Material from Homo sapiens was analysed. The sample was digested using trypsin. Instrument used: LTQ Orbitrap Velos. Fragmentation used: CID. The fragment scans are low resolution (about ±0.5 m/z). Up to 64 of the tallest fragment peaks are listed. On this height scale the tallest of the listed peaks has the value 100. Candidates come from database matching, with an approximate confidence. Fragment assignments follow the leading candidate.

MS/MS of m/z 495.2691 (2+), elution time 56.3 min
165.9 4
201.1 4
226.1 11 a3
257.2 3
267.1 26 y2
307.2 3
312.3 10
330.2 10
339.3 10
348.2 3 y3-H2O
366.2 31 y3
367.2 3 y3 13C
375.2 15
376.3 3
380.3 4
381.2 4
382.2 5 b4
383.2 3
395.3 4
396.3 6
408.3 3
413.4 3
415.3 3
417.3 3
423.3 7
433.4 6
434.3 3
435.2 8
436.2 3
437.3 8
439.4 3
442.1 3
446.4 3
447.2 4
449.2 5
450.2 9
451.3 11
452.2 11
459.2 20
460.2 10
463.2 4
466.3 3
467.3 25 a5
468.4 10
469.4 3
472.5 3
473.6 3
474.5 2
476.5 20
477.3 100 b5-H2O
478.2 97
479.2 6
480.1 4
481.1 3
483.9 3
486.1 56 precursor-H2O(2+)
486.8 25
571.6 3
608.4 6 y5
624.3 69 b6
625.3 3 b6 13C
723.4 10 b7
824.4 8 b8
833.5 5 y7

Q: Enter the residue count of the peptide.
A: 9 residues.

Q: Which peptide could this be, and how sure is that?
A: GVPQIEVTF, probability 0.95